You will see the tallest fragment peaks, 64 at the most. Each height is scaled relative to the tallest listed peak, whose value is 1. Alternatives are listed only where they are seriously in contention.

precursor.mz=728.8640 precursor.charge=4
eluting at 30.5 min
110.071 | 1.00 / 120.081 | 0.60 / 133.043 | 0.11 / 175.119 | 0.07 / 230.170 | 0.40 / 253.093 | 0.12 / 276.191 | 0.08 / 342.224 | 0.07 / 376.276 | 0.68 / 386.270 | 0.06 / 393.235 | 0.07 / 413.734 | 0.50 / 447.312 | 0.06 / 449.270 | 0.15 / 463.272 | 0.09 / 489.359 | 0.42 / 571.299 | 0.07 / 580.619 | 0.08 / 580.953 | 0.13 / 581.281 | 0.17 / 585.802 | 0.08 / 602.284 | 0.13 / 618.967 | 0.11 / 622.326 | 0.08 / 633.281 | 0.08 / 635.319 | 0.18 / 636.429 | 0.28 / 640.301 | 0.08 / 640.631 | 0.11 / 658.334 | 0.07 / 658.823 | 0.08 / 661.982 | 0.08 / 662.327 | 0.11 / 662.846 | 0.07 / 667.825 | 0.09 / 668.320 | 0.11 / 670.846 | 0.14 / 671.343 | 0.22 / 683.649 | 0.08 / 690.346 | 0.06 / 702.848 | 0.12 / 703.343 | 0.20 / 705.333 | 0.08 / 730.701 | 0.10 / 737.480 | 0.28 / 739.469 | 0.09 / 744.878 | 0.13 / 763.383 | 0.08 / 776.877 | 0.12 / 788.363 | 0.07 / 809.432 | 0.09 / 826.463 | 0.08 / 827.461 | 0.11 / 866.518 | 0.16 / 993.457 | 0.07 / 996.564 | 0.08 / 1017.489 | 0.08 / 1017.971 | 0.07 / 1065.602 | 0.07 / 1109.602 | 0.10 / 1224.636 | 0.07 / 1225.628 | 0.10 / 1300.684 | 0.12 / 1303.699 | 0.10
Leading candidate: [+229.1629]-RPEVDVM[+15.9949]C[+57.0215]TAFHDNEETFLK[+229.1629]
Assignment confidence: very high, 98%
Modified residues: a TMT 6/10/11-plex tag on the N-terminus, oxidation on M7, carbamidomethylation on C8 and a TMT 6/10/11-plex tag on K20
Error: +0.6 ppm
Intensity explained: 53%
Taxon: Homo sapiens
Observed mass: 2911.427 Da
Residues whose order the peaks leave open: P2-D5, M7-A10, F11-H12, N14-E15
Peak assignments:
H immonium 110.071
y1 376.276
F immonium 120.081
b5²⁺ 413.734
y2 489.359
cleaved tag 230.170
y3 636.429
y4 737.480
y5 866.518
int(HD) 253.093
b10²⁺ 702.848
C(cam) immonium 133.043
y7 1109.602
b5-NH3 809.432
b6²⁺ 463.272
b5 826.463
y8 1224.636
b1 386.270

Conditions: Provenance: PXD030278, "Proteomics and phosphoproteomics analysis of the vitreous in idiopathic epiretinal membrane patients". The biological material was derived from Homo sapiens. Recorded for this sample: material: vitreous humor. Enzymatic digestion was performed using trypsin. Acquisition details: instrument Orbitrap Exploris 480, fragmentation HCD.